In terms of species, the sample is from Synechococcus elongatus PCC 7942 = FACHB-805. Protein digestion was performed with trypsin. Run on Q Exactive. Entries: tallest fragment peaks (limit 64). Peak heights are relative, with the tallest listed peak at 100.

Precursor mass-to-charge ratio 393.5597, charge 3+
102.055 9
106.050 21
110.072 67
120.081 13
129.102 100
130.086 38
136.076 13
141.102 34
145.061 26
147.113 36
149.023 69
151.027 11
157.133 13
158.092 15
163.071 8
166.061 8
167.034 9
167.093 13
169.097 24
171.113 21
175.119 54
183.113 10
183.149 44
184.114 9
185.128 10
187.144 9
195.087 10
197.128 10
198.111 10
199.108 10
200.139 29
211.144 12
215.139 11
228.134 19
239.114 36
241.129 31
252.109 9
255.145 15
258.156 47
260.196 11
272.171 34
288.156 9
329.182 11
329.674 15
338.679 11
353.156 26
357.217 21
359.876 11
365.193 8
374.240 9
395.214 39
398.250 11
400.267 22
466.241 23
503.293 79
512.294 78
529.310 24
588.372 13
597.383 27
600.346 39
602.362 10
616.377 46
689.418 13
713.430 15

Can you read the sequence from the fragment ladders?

The precursor's neutral mass is 1177.657 Da, given m/z 393.5597 and charge 3+.

Take water plus a proton (19.018) as the start and read the y series from the C-terminus:
y1 175.119: +156.101 = R
y2 272.171: +97.052 = P
y3 400.267: +128.096 = K
y4 529.310: +129.043 = E
y5 600.346: +71.036 = A
y6 713.430: +113.084 = L/I
From the last y ion up to MH+: 465.23 = an unresolved gap

b ions read from the N-terminal end; the starting point is a proton (1.007):
b2 239.114: +238.107 = a mass that would fit H + T
b3 353.156: +114.042 = N
b4 466.241: +113.085 = L/I

Putting the steps together: <gap 238.107>NLLAEKPR. This is not a full sequence. Leu and Ile weigh the same, so both are written L.

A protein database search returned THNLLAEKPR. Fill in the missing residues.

The gap of 238.107 is TH, calculated 238.107.
Total: 1177.657 Da calculated, 1177.657 Da from the precursor.

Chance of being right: 0.99
Peak annotations: 175.119: y1, 272.171: y2, 400.267: y3, 529.310: y4, 600.346: y5, 713.430: y6, 357.217: y6²⁺, 359.876: y9³⁺, 239.114: b2, 353.156: b3, 466.241: b4, 158.092: y1-NH3, 255.145: y2-NH3, 329.182: internal AEK, 365.193: internal HNL, 102.055: imm E, 110.072: imm H